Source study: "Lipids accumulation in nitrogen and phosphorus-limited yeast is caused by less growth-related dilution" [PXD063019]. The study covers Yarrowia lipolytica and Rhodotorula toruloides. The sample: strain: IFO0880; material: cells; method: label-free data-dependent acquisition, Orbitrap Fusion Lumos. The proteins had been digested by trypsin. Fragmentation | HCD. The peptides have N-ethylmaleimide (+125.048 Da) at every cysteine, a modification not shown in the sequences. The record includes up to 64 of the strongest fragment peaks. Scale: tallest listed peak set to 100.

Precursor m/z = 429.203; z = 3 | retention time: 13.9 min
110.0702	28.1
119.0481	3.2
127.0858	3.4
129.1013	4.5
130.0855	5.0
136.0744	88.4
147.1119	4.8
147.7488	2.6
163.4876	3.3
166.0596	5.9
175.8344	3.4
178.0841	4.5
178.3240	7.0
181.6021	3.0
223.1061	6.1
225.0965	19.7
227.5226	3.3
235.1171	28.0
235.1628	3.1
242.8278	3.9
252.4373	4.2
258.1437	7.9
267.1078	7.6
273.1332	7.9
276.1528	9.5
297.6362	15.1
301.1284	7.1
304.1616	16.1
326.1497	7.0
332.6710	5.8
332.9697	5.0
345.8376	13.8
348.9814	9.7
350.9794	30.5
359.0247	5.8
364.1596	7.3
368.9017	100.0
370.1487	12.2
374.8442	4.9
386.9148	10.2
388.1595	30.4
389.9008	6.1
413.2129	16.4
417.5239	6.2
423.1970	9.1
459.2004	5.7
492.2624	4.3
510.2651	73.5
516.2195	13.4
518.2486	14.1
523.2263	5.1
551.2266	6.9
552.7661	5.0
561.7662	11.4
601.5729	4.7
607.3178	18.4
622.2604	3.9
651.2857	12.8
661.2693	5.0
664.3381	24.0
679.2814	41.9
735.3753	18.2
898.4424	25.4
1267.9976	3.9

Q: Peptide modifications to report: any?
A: Modifications to report: none.

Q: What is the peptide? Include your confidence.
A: YSHYAGPPHEK
Match probability: 99%

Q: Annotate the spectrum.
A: 110.0702 (immonium H); 129.1013 (y1-H2O); 130.0855 (y1-NH3); 136.0744 (immonium Y); 147.1119 (y1); 223.1061 (a2); 225.0965 (internal-SH); 235.1171 (internal-PH); 258.1437 (y2-H2O); 267.1078 (b4-H2O++); 273.1332 (internal-HY-CO); 276.1528 (y2); 301.1284 (internal-HY); 304.1616 (y5++); 332.6710 (y6++); 345.8376 (y9+++); 364.1596 (internal-PHE); 370.1487 (b3-H2O); 374.8442 (y10+++); 388.1595 (b3); 413.2129 (y3); 423.1970 (precursor-H2O+++); 510.2651 (y4); 518.2486 (y9++); 523.2263 (a4); 551.2266 (b4); 552.7661 (y10-H2O++); 561.7662 (y10++); 607.3178 (y5); 622.2604 (b5); 651.2857 (a6); 661.2693 (b6-H2O); 664.3381 (y6); 679.2814 (b6); 735.3753 (y7); 898.4424 (y8)